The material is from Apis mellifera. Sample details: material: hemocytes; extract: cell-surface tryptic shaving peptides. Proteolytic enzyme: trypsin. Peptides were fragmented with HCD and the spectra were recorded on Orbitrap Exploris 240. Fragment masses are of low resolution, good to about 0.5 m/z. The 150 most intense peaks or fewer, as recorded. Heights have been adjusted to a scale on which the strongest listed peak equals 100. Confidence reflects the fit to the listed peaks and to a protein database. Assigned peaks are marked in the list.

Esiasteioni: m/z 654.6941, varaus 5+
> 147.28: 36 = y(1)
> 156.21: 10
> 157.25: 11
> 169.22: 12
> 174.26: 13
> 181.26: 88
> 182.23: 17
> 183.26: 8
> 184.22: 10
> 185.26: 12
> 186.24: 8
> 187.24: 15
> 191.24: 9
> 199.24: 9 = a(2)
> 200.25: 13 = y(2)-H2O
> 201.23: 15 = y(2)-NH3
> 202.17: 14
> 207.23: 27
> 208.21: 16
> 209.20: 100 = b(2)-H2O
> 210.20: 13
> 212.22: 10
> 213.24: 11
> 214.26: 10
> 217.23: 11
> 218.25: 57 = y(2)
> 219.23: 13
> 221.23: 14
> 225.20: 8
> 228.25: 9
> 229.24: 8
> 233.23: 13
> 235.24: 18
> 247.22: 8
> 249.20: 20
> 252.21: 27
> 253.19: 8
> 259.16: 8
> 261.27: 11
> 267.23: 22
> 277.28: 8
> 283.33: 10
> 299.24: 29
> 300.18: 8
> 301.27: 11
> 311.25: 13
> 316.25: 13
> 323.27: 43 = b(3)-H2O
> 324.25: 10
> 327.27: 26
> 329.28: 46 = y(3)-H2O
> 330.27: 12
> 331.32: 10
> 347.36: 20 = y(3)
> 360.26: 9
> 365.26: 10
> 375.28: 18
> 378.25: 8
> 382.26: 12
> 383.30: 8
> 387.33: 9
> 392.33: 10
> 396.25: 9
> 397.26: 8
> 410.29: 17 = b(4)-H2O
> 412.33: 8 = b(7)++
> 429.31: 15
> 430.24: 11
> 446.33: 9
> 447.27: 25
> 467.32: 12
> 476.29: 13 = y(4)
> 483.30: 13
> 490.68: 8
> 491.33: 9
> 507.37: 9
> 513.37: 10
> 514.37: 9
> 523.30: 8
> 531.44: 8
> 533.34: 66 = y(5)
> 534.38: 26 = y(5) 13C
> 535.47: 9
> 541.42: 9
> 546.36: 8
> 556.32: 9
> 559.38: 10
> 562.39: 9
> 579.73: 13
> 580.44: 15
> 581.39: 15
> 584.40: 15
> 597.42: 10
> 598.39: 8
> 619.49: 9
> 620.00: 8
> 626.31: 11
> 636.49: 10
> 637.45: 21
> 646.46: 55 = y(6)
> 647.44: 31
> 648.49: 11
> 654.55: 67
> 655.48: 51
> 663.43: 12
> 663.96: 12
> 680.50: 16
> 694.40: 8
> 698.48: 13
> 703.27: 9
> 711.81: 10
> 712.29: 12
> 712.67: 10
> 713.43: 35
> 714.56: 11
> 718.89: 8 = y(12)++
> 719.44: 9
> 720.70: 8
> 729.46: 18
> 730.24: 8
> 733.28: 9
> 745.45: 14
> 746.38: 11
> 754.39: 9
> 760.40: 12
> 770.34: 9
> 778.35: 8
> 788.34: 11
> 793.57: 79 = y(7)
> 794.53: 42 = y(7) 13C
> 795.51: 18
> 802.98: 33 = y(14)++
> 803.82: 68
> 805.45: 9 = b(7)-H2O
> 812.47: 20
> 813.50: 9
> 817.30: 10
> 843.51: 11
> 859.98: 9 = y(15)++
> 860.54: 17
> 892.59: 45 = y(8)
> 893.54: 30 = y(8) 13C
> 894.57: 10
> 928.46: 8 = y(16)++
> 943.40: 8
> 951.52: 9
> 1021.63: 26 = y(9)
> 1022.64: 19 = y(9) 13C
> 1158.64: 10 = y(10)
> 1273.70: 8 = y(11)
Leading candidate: EPNSEEHYVNSQHNPAYDHEVFLGEEAK 0.99
Mods: none | Molecular formula: C142H201N39O51 | Bond coverage: 16 of 27 | From protein: Reticulocalbin-3 (411647, A0A7M7R8D8) | Precursor neutral mass: 3268.434 Da | Order taken from the database: E1-H7, Y8-Q12, P15-A16